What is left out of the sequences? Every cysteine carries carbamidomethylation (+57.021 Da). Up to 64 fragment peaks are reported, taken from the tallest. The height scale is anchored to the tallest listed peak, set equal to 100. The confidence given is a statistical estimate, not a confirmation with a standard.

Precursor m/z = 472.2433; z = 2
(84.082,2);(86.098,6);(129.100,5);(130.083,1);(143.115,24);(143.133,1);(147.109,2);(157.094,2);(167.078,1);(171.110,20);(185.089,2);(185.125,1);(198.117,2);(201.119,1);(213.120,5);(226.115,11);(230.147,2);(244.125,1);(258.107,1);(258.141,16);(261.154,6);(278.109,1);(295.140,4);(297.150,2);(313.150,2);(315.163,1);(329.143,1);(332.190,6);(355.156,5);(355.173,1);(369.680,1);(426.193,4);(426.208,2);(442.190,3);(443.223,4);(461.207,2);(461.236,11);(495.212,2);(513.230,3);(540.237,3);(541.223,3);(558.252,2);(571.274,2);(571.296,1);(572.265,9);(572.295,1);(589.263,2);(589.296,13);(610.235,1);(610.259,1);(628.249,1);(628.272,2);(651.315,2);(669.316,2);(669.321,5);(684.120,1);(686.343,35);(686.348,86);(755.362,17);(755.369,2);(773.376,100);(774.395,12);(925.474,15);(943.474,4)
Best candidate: GLSPQEANK (0.99)
PTMs: none
Elemental formula: C39H66N12O15
Explained intensity: 70%
Bonds covered: 7 of 8
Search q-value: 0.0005
Precursor neutral mass: 942.472 Da
Peak annotations:
- y1, 147.109
- y2, 261.154
- y3, 332.190
- y4, 461.236
- y5, 589.296
- y6, 686.348
- y7, 773.376
- b2, 171.110
- b3, 258.141
- y1-18, 129.100
- y2-17, 244.125
- y3-17, 315.163
- y4-18, 443.223
- y5-18, 571.274
- y5-17, 572.265
- y6-17, 669.321
- y7-18, 755.369
- a2, 143.115
- a3, 230.147
- precursor, 943.474
- internal SP, 185.089
- internal QE, 258.107
- internal SPQ-18, 295.140
- internal SPQ, 313.150
- internal QEA, 329.143
- internal PQEA, 426.193
- internal SPQE, 442.190
- internal PQEAN, 540.237
- imm(L/I), 86.098

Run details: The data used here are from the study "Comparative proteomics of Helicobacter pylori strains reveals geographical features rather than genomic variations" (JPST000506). Sample details: organism: Helicobacter pylori. The peptides result from digestion with trypsin.